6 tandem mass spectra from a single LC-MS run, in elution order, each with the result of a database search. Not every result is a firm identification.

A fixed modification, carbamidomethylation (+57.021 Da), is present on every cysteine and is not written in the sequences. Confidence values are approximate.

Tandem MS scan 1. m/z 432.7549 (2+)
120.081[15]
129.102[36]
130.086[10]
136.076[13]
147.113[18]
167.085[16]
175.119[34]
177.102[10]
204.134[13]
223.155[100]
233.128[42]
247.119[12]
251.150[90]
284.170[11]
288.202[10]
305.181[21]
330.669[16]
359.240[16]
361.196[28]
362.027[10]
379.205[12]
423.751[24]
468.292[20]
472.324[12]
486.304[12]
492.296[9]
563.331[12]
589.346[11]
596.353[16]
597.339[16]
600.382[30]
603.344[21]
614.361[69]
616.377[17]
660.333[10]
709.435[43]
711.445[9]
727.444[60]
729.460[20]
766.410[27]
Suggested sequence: HLQPITR - 0.98
Theoretical neutral mass: 863.4977 Da; Precursor error: -2.9 ppm; Order taken from the database: P4-I5
Assignments: 175.119 = y1 | 223.155 = a2 | 251.150 = b2 | 361.196 = b3-H2O | 379.205 = b3 | 423.751 = precursor-H2O++ | 468.292 = y4-H2O | 486.304 = y4 | 589.346 = b5 | 596.353 = y5-H2O | 597.339 = y5-NH3 | 614.361 = y5 | 709.435 = y6-H2O | 727.444 = y6

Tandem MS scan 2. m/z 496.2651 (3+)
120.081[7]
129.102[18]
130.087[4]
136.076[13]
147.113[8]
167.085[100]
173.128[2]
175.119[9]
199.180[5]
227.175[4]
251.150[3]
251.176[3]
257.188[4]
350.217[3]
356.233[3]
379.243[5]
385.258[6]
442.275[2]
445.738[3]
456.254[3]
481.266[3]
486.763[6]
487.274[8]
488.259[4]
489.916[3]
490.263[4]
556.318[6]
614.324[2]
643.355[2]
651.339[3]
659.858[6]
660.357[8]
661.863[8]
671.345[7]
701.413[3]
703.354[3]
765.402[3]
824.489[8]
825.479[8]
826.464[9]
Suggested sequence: RDALSQLM(ox)NGPIR - 0.90
Theoretical neutral mass: 1485.7722 Da; Precursor error: +0.9 ppm; Order taken from the database: R1-L4, S5-Q6, P11-I12
Assignments: 175.119 = y1 | 385.258 = y3 | 442.275 = y4 | 456.254 = b4 | 490.263 = precursor-H2O+++ | 556.318 = y5 | 643.355 = a6 | 671.345 = b6 | 703.354 = y6

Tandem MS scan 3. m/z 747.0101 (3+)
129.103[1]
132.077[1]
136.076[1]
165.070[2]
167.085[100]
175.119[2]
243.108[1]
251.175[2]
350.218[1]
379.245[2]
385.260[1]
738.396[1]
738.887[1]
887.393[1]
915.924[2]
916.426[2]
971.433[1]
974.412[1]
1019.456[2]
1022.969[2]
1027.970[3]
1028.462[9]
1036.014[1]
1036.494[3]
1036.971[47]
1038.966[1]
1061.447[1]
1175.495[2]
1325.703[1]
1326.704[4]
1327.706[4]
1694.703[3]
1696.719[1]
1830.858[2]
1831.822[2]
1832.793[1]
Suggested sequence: ISDFGM(ox)SRQEDGGVYSSSGLK with an M+3 precursor - 0.55 / other - 0.45
Assignments: 129.103 = y1-H2O | 136.076 = Imm-Y | 887.393 = y17++ | 1832.793 = b17

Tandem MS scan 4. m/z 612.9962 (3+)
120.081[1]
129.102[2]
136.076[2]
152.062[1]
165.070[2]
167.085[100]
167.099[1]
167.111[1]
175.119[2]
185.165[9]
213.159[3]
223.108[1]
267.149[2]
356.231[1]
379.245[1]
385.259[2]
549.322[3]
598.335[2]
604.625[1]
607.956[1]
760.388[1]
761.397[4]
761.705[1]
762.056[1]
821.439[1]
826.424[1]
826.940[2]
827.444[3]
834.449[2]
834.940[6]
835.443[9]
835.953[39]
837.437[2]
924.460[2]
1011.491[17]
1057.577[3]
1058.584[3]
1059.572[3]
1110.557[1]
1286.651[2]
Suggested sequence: DPIERLVSYYYFLR with an M+3 precursor - 0.90
Theoretical neutral mass: 1832.9461 Da; Order taken from the database: D1-L6, Y11-L13
Assignments: 120.081 = Imm-F | 136.076 = Imm-Y | 175.119 = y1 | 598.335 = y4 | 761.397 = y5 | 924.460 = y6 | 1011.491 = y7 | 1110.557 = y8

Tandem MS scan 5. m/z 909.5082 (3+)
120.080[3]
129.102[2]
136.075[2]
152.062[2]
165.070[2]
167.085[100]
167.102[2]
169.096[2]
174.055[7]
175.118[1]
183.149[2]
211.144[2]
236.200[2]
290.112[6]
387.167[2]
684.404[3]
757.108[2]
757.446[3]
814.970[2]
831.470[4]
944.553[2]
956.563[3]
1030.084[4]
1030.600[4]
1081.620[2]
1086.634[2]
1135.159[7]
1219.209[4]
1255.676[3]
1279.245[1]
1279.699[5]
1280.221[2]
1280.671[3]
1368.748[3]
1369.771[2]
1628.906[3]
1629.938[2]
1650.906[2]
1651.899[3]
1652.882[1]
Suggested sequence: AW(diox)PAPLFGLLFLLSSHLFPLEAVR - 0.90
Theoretical neutral mass: 2725.4996 Da; Precursor error: +1.2 ppm; Order taken from the database: A1-W2, G8-L10, F11-L12, P19-V23
Assignments: 120.080 = Imm-F | 175.118 = y1 | 290.112 = b2 | 387.167 = b3 | 684.404 = y6 | 814.970 = y14++ | 831.470 = y7 | 944.553 = y8 | 956.563 = y17++ | 1030.084 = y18++ | 1081.620 = y9 | 1086.634 = y19++ | 1135.159 = y20++ | 1219.209 = y22++ | 1255.676 = y11 | 1368.748 = y12 | 1628.906 = y14

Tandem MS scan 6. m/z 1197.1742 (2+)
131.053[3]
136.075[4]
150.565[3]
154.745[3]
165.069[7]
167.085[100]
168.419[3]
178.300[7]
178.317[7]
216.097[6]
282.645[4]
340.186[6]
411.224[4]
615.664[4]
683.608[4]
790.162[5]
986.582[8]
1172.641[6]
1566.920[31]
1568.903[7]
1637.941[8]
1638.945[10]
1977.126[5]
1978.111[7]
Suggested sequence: SQLSPLEAPALLWGLLMAVGAVR with an M+1 precursor - 0.90
Theoretical neutral mass: 2391.3348 Da; Order taken from the database: S1-Q2, L3-S4, P5-E7, P9-L12, G14-R23
Assignments: 216.097 = b2 | 340.186 = internal PLE | 411.224 = internal PLEA | 986.582 = y10 | 1172.641 = y11 | 1566.920 = y15 | 1637.941 = y16 | 1638.945 = y16 isotope | 1977.126 = y19

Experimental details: Source species: Homo sapiens. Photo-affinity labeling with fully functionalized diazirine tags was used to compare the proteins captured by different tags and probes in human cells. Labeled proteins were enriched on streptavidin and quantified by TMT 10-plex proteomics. Digestion of the proteins employed trypsin. MS2 spectra: HCD, acquired on Orbitrap Fusion Lumos.